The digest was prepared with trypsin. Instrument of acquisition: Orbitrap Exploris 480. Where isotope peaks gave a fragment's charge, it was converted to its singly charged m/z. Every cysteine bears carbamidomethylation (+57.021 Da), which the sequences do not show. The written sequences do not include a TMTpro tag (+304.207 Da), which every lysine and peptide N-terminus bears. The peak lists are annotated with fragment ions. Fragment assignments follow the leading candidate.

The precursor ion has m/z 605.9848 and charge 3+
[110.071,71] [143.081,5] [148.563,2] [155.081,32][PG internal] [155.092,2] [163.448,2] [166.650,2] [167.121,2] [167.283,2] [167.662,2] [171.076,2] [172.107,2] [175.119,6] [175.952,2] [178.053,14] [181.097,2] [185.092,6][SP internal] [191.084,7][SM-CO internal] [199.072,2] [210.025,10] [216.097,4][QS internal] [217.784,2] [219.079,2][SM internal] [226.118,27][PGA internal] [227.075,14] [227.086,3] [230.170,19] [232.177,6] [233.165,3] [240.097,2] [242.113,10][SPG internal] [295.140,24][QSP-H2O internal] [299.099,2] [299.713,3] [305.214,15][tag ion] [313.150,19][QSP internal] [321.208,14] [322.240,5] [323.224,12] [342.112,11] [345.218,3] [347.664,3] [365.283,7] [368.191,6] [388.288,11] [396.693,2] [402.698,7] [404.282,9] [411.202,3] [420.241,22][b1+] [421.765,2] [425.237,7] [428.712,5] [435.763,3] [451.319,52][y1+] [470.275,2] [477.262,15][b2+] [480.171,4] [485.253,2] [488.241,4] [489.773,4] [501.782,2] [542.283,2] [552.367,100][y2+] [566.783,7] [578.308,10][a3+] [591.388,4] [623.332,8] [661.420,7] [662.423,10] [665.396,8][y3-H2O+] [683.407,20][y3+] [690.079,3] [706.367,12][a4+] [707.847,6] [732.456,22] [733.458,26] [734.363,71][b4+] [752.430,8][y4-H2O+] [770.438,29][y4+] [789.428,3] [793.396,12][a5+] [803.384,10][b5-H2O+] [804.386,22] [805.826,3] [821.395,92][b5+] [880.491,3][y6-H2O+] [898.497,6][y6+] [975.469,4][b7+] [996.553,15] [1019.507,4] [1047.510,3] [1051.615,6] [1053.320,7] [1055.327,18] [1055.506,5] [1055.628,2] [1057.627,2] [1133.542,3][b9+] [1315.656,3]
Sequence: DGEQSPGASMTK
ID confidence: 99%
Competing matches: none
Theoretical neutral mass: 1814.9330 Da
Cleavages seen: 10 of 11
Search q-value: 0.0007
Precursor neutral mass: 1814.933 Da
Order not shown by the fragments: E3-Q4